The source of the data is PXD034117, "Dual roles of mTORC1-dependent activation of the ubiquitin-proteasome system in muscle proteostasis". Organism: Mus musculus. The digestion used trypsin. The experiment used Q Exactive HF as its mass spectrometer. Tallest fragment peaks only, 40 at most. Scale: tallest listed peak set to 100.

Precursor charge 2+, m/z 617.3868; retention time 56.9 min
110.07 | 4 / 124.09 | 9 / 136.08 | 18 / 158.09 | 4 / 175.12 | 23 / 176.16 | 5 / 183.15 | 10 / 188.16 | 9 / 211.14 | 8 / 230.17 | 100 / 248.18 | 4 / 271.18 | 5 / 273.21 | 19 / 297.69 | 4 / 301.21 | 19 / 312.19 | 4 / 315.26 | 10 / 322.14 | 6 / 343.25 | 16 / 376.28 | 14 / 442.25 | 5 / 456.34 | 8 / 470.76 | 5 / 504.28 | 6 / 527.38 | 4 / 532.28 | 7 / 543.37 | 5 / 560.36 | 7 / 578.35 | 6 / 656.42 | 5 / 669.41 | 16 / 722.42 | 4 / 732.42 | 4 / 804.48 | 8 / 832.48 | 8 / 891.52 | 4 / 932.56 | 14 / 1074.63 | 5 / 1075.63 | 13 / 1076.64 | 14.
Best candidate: [TMT6plex]-LLSMPSK[TMT6plex]
ID confidence: 0.80
Lower-ranked matches: something else 0.20
Measured neutral mass: 1232.759 Da
Identified fragments: {"y1": 376.28, "y3": 560.36, "y6": 891.52, "b1": 343.25, "b2": 456.34, "b3": 543.37, "a1": 315.26, "tag ion": 230.17}